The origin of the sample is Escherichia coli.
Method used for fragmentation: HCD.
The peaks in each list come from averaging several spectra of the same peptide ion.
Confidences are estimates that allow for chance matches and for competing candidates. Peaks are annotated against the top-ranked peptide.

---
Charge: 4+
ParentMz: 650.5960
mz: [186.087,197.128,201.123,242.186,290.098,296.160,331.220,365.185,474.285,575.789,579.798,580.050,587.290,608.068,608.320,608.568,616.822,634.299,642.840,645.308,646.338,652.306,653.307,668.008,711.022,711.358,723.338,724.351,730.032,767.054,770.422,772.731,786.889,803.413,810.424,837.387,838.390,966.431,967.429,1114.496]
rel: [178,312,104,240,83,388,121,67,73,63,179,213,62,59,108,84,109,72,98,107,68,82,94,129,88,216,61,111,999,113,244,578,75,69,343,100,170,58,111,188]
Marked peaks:
331.220  y2 +RR
616.822  y10^2+
786.889  y13^2+ +PQD
668.008  y17^3+
711.022  y18^3+ +E
730.032  y19^3+ +G
772.731  y20^3+ +K
579.798  y20^4+
810.424  y21^3+ +I
608.068  y21^4+
645.308  y5-NH3
608.320  y10-NH3^2+
646.338  p-NH3^4+
201.123  int TV
242.186  int IK
580.050  y20^4+ isotope
711.358  y18^3+ isotope
Hits:
* AVIKGETATRPQDEITVQMAERR - 0.90
Modified residues: none; Molecular formula: C108H187N35O37S; Explained intensity: 56%; Bond coverage: 8 of 22; Protein: Exoribonuclease 2 (rnb, P30850); Protein positions: 513-535; Order not shown by the fragments: A1-V2, T7-R10, P11-D13, E14-E21